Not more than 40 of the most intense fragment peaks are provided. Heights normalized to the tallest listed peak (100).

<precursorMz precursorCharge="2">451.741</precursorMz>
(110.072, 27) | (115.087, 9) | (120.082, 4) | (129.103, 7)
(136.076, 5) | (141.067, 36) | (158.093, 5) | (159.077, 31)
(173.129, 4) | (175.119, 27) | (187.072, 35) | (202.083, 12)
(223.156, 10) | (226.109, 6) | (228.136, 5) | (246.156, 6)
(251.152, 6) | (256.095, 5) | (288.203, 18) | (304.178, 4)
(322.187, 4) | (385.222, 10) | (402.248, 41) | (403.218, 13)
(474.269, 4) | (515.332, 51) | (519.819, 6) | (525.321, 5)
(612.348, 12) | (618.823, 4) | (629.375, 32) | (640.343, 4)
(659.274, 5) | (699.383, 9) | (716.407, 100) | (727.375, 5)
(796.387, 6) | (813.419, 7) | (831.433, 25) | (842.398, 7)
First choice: ADSNLNLR
ID confidence: confident, 99%
Other contenders: -
Modifications: none
Monoisotopic mass: 901.4617 Da
Share of listed intensity explained: 69%
Cleavages seen: 7 of 7
From protein: Titin (TTN, A0ABM5EUM0)
Measured neutral mass: 901.467 Da
Order taken from the database: none
Fragment annotation: 175.119 -> y1; 288.203 -> y2; 402.248 -> y3; 515.332 -> y4; 629.375 -> y5; 716.407 -> y6; 831.433 -> y7; 187.072 -> b2; 158.093 -> y1-NH3; 385.222 -> y3-NH3; 612.348 -> y5-NH3; 699.383 -> y6-NH3; 813.419 -> y7-H2O; 256.095 -> b3-H2O; 159.077 -> a2; 202.083 -> int SN; 228.136 -> int NL

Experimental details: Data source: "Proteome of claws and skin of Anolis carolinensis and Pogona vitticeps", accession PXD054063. Species in the dataset: Anolis carolinensis and Pogona vitticeps. Sample conditions: material: back skin. The proteins were cleaved with trypsin. Measured on Orbitrap Exploris 480 (HCD).